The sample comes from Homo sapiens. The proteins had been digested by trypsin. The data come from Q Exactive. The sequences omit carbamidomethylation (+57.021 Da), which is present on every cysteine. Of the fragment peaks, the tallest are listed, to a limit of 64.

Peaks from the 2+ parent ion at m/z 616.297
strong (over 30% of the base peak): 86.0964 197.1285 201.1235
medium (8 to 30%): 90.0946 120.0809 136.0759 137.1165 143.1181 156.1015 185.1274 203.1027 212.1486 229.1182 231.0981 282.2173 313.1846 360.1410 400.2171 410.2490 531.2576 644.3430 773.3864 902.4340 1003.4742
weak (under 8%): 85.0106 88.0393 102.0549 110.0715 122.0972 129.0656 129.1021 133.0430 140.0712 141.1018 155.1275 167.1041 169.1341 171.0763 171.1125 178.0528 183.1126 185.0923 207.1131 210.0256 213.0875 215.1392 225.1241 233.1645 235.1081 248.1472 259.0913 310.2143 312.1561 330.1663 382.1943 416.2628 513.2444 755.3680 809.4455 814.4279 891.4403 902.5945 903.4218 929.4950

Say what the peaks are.
185.13 is y1, 313.18 is y3, 400.22 is y4, 531.26 is y5, 644.34 is y6, 773.39 is y7, 902.43 is y8, 1003.47 is y9, 229.12 is b2, 330.17 is b3, 513.24 is y5-H2O, 755.37 is y7-H2O, 312.16 is b3-H2O, 88.04 is a1, 201.12 is a2, 129.07 is GA internal, 197.13 is IT-H2O internal, 203.10 is TE-CO internal, 213.09 is TE-H2O internal, 215.14 is IT internal, 231.10 is TE internal, 259.09 is EE internal, 360.14 is TEE internal, 86.10 is imm. L/I, 102.05 is imm. E

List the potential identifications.
DITEEIMSGAR(+10) - confident

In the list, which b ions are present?
b2 and b3.

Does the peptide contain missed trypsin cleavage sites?
Missed cleavages: none.

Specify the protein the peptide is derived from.
Eukaryotic translation initiation factor 4 gamma 1 (EIF4G1, Q04637), residues 191 to 201.